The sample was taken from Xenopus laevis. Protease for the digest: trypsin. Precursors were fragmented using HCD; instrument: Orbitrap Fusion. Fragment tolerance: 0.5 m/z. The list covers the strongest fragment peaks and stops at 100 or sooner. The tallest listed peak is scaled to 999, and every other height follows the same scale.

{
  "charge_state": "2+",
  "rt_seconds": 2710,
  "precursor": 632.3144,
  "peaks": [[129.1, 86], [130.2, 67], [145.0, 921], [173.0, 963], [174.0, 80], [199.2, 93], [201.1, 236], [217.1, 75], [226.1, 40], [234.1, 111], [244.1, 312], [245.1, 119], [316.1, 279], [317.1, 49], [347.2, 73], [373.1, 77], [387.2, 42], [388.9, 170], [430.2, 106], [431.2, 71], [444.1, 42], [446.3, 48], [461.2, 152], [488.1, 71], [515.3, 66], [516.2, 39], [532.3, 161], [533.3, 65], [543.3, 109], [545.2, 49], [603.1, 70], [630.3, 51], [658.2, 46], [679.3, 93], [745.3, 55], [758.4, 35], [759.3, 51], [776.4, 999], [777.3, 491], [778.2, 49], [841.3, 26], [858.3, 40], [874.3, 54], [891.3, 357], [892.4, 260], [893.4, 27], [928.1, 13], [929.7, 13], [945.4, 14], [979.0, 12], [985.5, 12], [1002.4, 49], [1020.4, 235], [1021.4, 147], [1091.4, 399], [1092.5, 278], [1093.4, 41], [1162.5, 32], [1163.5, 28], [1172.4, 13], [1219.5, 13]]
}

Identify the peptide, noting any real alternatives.
TAAEDPFANLSK
Probability correct: 0.99

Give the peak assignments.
{"129.1": "y(1)-H2O", "145.0": "a(2)", "173.0": "b(2)", "217.1": "y(2)-NH3", "226.1": "b(3)-H2O", "234.1": "y(2)", "244.1": "b(3)", "347.2": "y(3)", "373.1": "b(4)", "388.9": "y(7)^2+", "444.1": "y(4)-NH3", "446.3": "y(8)^2+", "461.2": "y(4)", "488.1": "b(5)", "515.3": "y(5)-NH3", "532.3": "y(5)", "533.3": "y(5) isotope", "679.3": "y(6)", "758.4": "y(7)-H2O", "759.3": "y(7)-NH3", "776.4": "y(7)", "777.3": "y(7) isotope", "874.3": "y(8)-NH3", "891.3": "y(8)", "892.4": "y(8) isotope", "1020.4": "y(9)", "1021.4": "y(9) isotope", "1091.4": "y(10)", "1092.5": "y(10) isotope", "1162.5": "y(11)", "1163.5": "y(11) isotope"}

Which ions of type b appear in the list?
b2, b3, b4 and b5.

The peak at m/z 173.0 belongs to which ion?
m/z 173.0 is identified as b(2), representing the first 2 residues (TA), charge 1+.

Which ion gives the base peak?
m/z 776.4 is labelled y(7), which refers to the last 7 residues (PFANLSK), charge 1+.

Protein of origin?
ATP-binding cassette sub-family F member 1 (abcf1.L, Q66J73), residues 285 to 296; number of other genes with the same peptide: 1.